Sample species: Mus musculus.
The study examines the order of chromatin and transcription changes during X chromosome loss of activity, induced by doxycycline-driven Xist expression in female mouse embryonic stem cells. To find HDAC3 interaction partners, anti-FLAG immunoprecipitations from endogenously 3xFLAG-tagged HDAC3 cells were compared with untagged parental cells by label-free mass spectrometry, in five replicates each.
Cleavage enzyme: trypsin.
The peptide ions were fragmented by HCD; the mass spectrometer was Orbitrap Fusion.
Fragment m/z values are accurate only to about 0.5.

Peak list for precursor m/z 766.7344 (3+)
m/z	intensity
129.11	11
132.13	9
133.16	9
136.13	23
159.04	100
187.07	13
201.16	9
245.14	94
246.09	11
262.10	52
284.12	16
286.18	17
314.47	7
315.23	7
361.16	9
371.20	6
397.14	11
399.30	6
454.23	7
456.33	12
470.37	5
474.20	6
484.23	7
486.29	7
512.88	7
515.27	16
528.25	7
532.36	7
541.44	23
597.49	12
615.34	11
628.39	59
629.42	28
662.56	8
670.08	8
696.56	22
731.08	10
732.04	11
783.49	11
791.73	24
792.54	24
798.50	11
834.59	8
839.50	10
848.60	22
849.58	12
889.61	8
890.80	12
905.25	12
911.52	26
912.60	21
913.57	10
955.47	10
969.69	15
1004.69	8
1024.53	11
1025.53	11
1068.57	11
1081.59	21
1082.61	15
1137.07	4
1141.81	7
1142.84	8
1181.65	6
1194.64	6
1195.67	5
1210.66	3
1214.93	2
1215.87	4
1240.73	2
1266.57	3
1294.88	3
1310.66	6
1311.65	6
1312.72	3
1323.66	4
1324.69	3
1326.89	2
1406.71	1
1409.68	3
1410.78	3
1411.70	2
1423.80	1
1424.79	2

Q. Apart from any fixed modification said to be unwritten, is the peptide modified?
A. Negative.

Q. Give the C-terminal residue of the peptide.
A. The residue is glycine (G).

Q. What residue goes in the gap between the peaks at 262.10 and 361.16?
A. They sit 99.06 apart, and that matches valine (V) (residue mass 99.07).

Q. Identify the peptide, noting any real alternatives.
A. LSGKELPADLGLESGDLIEVWG
P(correct): 99%

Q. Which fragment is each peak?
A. {"W immonium": 159.04, "y2-NH3": 245.14, "b6": 628.39, "y2": 262.10, "b6 13C": 629.42, "b9": 911.52, "b16(2+)": 791.73, "b11(2+)": 541.44, "b17(2+)": 848.60, "b11": 1081.59, "b5": 515.27, "b11 13C": 1082.61, "b19(2+)": 969.69, "b9(2+)": 456.33, "b18(2+)": 905.25, "b10": 1024.53, "b17-H2O(2+)": 839.50, "b2": 201.16, "y3": 361.16, "b13(2+)": 662.56, "b11-H2O(2+)": 532.36, "b10(2+)": 512.88, "b12": 1194.64, "b12 13C": 1195.67, "b13": 1323.66, "b13 13C": 1324.69, "b14": 1410.78, "b14 13C": 1411.70}